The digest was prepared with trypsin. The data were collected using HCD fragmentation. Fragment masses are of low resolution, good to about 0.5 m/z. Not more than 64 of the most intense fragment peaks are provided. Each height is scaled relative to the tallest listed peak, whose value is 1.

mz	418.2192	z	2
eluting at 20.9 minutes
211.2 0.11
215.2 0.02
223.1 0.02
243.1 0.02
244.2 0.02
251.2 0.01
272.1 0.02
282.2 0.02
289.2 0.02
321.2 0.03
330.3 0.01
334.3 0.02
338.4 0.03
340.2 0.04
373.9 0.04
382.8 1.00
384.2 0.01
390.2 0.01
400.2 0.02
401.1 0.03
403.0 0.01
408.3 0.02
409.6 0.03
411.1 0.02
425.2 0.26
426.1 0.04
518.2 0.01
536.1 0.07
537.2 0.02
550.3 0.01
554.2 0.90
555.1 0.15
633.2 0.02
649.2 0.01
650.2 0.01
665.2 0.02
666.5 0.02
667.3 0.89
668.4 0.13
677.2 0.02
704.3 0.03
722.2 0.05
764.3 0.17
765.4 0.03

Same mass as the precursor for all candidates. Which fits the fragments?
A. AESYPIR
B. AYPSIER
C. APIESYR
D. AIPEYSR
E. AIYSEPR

APIESYR, listed as C.

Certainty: confident
Fragment ions:
y6^2 382.8
y4 554.2
y5 667.3
y3 425.2
y6 764.3
y4 iso1 555.1
y5 iso1 668.4
y4-18 536.1
y3 iso1 426.1
y6 iso1 765.4
y5^2 334.3
b3 282.2